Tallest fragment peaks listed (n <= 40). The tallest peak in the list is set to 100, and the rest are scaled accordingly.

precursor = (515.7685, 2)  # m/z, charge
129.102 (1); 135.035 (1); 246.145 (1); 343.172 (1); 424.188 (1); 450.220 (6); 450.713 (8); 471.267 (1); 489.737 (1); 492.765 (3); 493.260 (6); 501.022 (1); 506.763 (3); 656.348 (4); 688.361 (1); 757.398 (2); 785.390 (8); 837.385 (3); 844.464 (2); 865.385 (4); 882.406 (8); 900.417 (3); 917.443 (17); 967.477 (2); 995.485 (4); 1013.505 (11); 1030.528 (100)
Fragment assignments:
y2	246.145
b3	343.172
b8^2	450.220
b4	471.267
prec-18^2	506.763
b6	656.348
y6	688.361
a7	757.398
b7	785.390
y7	844.464
b8-17	882.406
prec	1030.528
Suggested sequence: GERKGQENL (confidence 70%); alternatively LSNRQGENI (confidence 25%)
Different peptides fit this precursor.
Observed mass: 1029.522 Da

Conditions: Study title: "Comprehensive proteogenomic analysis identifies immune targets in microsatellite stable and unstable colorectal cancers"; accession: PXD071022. Source organism: Homo sapiens. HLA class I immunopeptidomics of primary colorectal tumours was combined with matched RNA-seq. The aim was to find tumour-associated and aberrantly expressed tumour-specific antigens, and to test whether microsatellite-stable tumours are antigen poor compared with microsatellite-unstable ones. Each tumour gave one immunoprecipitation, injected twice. Conditions of this sample: material: primary tumor tissue (large intestine); clinical group: colorectal adenocarcinoma; extract: HLA class I peptides (W6/32 immunoprecipitation). The peptides were measured without protease digestion. MS used: Orbitrap Ascend.